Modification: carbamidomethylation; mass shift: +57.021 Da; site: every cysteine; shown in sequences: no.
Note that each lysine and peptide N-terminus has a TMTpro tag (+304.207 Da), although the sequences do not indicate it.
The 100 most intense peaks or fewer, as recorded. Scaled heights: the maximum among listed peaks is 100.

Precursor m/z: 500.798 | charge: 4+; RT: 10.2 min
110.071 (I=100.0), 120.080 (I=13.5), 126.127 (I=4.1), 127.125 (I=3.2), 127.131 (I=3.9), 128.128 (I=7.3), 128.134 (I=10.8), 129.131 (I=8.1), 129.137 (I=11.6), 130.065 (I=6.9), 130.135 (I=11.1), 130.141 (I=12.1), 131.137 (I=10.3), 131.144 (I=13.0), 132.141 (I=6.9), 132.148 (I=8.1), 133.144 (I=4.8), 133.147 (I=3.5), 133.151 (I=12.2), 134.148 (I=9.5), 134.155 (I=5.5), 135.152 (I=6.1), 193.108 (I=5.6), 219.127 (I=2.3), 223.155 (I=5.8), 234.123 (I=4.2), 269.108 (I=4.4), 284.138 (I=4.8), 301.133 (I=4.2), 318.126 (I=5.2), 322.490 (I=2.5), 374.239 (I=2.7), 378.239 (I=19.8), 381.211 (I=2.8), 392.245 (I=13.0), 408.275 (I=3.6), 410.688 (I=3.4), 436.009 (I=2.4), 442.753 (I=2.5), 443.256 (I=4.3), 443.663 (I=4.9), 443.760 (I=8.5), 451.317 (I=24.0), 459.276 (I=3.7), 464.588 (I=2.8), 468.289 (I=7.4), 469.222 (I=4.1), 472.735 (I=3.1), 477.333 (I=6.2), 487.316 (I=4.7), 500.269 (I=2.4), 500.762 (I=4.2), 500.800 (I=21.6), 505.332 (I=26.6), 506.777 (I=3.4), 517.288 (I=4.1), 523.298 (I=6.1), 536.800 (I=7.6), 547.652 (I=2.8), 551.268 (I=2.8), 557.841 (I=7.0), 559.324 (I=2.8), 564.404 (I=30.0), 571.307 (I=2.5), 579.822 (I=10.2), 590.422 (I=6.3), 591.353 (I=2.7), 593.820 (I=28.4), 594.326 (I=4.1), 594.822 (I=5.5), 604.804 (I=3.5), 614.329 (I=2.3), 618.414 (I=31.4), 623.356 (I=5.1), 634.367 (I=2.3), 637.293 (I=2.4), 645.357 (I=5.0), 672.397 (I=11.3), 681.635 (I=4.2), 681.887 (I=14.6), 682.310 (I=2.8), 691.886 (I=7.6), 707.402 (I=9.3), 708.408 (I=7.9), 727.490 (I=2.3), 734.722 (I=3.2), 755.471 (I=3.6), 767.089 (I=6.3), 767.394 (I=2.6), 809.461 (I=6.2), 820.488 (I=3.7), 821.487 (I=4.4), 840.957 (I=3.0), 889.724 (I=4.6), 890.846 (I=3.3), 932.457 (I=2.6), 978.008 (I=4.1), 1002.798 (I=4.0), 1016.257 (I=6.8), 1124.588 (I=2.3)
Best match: SLLHMWNLHLK [confident]
Formula: C81[13C]14H152N20[15N]4O20S
Calculated mass: 1999.1687 Da
Species: Homo sapiens
Order not fixed by the main ion series: L8-H9
Matched peaks: [(451.317, "y1"), (564.404, "y2"), (557.841, "y6^2+"), (623.356, "y7^2+"), (691.886, "y8^2+"), (392.245, "b1"), (505.332, "b2"), (618.414, "b3"), (755.471, "b4"), (378.239, "b4^2+"), (443.760, "b5^2+"), (536.800, "b6^2+"), (593.820, "b7^2+"), (517.288, "b10^3+"), (487.316, "b2-H2O"), (477.333, "a2"), (590.422, "a3"), (500.800, "p^4+"), (269.108, "HM internal"), (318.126, "MW internal"), (551.268, "WNLH internal"), (110.071, "imm(H)"), (126.127, "tag reporter"), (127.125, "tag reporter"), (127.131, "tag reporter"), (128.128, "tag reporter"), (128.134, "tag reporter"), (129.131, "tag reporter"), (129.137, "tag reporter"), (130.135, "tag reporter"), (130.141, "tag reporter"), (131.137, "tag reporter"), (131.144, "tag reporter"), (132.141, "tag reporter"), (132.148, "tag reporter"), (133.144, "tag reporter"), (133.147, "tag reporter"), (133.151, "tag reporter"), (134.148, "tag reporter"), (134.155, "tag reporter"), (135.152, "tag reporter"), (594.326, "b7^2+ M+1")]

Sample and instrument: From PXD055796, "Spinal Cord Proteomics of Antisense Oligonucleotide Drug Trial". Organism: Homo sapiens. Proteins were subjected to digestion with trypsin. The instrument was Orbitrap Astral, and the fragmentation method was HCD.